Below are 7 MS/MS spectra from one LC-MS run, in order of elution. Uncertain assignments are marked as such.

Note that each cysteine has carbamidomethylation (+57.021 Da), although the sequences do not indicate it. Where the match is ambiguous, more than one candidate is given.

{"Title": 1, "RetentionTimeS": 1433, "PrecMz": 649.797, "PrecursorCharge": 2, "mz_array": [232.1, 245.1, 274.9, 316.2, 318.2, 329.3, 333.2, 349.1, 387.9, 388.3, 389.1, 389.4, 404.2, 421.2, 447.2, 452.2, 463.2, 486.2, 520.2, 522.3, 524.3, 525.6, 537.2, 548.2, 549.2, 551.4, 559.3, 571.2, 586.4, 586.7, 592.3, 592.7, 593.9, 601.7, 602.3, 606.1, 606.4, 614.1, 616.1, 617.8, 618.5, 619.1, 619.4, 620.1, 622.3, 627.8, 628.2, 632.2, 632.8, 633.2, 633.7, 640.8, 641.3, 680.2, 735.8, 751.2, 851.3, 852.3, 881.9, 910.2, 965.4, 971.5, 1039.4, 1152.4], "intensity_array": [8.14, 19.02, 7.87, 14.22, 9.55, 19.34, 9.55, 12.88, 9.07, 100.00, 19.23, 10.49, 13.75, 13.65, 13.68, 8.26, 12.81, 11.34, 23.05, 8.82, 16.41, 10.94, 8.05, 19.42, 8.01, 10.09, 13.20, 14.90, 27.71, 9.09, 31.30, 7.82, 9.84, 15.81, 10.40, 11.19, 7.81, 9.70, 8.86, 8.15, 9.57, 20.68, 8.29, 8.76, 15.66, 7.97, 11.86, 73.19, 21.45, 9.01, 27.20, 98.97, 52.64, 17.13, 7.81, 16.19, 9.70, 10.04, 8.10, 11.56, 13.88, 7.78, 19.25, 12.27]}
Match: none found

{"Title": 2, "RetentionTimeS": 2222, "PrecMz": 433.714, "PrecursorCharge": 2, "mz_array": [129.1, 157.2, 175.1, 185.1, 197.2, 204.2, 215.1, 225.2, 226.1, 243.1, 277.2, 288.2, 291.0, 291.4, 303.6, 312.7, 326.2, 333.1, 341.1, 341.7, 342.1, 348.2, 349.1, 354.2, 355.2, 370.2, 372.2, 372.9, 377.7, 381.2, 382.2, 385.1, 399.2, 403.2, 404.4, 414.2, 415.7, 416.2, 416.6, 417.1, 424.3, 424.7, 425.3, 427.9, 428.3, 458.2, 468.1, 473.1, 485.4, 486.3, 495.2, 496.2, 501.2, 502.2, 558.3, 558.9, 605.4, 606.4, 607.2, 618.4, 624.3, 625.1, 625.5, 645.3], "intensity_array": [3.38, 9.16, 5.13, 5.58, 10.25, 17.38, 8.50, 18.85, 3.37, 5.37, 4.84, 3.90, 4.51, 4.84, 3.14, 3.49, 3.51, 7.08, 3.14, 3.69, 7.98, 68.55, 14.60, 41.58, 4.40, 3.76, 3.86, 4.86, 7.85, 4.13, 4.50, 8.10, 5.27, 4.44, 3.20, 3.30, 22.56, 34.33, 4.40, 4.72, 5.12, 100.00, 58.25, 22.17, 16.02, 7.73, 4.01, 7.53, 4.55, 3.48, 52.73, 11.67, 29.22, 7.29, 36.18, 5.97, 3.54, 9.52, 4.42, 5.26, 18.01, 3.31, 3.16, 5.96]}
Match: EIEFGSGK
Reliability: probable
Other possibilities: none in contention
Ion assignments: 129.1 is y1-18, 204.2 is y2, 215.1 is a2, 225.2 is b2-18, 243.1 is b2, 291.0 is y3, 348.2 is y4, 354.2 is b3-18, 355.2 is b3-18 isotope, 372.2 is b3, 424.7 is prec-18^2, 495.2 is y5, 496.2 is y5 isotope, 501.2 is b4-18, 502.2 is b4-18 isotope, 558.3 is b5-18, 606.4 is y6-18, 624.3 is y6, 625.1 is y6 isotope, 645.3 is b6-18

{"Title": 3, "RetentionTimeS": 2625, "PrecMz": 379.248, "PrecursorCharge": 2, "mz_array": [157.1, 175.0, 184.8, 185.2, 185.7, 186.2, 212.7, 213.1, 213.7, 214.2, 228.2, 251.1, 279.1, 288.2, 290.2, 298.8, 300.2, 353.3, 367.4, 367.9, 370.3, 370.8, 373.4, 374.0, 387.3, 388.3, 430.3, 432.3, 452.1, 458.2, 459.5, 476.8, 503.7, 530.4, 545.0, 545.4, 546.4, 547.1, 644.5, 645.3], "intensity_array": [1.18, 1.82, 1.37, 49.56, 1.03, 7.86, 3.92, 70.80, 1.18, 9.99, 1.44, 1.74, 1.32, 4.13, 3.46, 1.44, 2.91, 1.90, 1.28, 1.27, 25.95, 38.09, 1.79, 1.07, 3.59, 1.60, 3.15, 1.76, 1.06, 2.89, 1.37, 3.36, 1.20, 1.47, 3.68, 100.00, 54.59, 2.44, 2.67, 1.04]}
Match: LVSAVLR
Reliability: probable
Other possibilities: IVSAVLR (outside chance)
The I/L forms fit the peaks equally well.
Ion assignments (best match): 185.2 is a2, 213.1 is b2, 288.2 is y2, 300.2 is b3, 387.3 is y3, 458.2 is y4, 545.4 is y5, 644.5 is y6, 645.3 is y6 isotope

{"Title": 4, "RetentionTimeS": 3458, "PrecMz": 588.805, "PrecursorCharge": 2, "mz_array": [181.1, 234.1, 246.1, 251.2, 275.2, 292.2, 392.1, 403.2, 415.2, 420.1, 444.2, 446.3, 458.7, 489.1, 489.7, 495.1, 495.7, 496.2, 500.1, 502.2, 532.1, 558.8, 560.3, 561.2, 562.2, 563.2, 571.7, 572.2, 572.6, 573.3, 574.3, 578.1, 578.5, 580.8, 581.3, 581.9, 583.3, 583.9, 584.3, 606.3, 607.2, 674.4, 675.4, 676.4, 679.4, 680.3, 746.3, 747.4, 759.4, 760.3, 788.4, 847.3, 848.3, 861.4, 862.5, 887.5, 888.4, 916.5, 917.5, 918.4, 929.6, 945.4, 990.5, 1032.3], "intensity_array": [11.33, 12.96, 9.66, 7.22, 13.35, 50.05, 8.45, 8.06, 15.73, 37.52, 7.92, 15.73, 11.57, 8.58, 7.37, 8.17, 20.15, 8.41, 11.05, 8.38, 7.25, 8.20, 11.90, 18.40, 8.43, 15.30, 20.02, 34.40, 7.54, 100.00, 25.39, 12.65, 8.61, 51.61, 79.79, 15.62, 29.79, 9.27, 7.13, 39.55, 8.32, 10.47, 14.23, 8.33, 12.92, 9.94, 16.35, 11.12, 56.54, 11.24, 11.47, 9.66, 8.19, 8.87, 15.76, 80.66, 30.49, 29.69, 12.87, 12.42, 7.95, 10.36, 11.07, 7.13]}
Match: no peptide assigned

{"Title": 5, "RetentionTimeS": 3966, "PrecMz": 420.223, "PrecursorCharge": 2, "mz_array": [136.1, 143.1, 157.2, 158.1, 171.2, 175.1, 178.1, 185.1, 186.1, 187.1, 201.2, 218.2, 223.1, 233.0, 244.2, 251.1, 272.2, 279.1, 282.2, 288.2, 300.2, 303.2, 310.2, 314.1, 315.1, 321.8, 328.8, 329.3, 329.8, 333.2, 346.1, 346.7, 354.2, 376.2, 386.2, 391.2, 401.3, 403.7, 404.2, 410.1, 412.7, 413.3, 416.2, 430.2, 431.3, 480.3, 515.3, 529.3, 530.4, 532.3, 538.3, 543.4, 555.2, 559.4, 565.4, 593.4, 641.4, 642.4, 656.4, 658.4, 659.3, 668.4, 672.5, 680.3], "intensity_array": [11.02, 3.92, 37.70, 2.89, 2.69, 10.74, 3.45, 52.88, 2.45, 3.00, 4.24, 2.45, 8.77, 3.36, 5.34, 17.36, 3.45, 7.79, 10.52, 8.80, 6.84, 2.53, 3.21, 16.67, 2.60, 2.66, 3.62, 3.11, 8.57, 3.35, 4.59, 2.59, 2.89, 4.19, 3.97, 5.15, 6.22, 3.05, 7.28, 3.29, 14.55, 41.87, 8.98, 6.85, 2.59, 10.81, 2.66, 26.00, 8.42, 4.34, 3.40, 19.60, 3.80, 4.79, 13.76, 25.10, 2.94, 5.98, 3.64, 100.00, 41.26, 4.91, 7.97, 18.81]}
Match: no confident match

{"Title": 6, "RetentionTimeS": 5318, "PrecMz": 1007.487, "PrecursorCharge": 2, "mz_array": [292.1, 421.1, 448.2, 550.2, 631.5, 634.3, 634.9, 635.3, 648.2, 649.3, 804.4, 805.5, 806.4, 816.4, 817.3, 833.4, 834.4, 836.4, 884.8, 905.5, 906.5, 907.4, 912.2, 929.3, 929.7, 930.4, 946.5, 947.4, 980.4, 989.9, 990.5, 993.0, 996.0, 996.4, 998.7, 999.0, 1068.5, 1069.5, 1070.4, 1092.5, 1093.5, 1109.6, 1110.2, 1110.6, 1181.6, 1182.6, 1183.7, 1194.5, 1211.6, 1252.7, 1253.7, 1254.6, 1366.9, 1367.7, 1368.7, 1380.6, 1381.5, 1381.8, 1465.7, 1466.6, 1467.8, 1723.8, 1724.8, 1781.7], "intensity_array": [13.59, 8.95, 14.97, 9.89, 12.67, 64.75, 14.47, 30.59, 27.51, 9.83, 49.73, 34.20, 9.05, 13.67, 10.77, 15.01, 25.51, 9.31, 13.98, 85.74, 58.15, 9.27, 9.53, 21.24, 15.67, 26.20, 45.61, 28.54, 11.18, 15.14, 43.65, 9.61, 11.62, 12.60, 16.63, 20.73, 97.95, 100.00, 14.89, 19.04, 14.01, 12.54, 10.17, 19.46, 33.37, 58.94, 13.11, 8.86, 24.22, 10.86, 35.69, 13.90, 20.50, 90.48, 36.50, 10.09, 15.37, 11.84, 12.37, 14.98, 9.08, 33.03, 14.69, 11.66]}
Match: not identified

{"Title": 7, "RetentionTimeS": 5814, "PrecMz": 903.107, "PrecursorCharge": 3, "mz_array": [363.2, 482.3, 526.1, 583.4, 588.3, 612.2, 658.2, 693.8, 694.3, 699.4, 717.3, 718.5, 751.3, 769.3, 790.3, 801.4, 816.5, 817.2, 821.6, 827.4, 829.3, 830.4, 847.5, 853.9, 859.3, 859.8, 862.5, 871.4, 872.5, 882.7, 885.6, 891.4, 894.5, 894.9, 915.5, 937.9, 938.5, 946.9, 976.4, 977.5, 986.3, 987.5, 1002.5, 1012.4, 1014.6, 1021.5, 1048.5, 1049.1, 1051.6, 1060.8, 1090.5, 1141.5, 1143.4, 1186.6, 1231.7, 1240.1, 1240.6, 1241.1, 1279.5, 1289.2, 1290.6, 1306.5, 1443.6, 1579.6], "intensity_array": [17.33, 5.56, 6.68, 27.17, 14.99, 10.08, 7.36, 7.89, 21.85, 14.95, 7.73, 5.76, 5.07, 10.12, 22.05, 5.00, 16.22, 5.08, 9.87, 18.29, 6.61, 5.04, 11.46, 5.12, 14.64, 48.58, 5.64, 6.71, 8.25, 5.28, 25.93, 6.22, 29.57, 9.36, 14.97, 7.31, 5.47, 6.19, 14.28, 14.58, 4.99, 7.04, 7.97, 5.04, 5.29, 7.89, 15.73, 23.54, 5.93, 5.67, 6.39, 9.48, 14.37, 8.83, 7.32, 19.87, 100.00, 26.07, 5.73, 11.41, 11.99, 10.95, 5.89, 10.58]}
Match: unidentified

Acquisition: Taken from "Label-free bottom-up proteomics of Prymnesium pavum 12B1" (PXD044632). Biological source: Prymnesium parvum. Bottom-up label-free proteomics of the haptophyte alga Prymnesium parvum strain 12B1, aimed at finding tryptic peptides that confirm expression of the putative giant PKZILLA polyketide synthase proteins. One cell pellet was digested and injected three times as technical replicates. Recorded for this sample: strain: 12B1; material: lyophilized cell pellet; extract: tryptic peptides (urea/SDS lysate). Cleaved with trypsin. The fragmentation method was CID, and the measurements were made on Orbitrap Fusion. Expect fragment mass errors of up to 0.5 m/z.